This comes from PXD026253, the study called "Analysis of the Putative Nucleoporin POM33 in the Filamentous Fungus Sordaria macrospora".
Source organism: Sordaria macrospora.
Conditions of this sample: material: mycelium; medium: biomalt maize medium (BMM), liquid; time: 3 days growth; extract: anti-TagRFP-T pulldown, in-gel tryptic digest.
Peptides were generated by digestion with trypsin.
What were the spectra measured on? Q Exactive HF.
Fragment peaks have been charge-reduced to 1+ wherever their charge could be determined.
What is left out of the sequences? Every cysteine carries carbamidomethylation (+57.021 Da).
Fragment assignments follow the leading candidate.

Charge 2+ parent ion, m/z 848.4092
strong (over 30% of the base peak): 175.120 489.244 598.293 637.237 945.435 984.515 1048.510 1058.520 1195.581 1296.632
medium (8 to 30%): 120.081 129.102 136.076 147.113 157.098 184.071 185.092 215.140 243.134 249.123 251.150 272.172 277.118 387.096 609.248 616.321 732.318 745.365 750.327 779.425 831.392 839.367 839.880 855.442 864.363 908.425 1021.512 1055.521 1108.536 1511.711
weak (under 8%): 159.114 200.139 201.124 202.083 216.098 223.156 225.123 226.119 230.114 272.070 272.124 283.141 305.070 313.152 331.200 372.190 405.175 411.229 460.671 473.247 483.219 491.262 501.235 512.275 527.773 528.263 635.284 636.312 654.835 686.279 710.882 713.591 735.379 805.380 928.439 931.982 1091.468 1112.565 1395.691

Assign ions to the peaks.
y1 at 175.12, y2 at 272.17, y5 at 616.32, y6 at 745.37, y7 at 908.43, y8 at 1021.51, y9 at 1108.54, y10 at 1195.58, y10^2 at 598.29, y11 at 1296.63, y13 at 1511.71, b2 at 185.09, b3 at 272.12, b5 at 501.24, b5-H2O at 483.22, a2 at 157.10, parent-NH3^2 at 839.88, internal PSQ at 313.15, imm(Y) at 136.08

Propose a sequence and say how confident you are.
SPSQTSSLYESAWPR
Assignment confidence: 90%

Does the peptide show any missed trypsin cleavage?
None.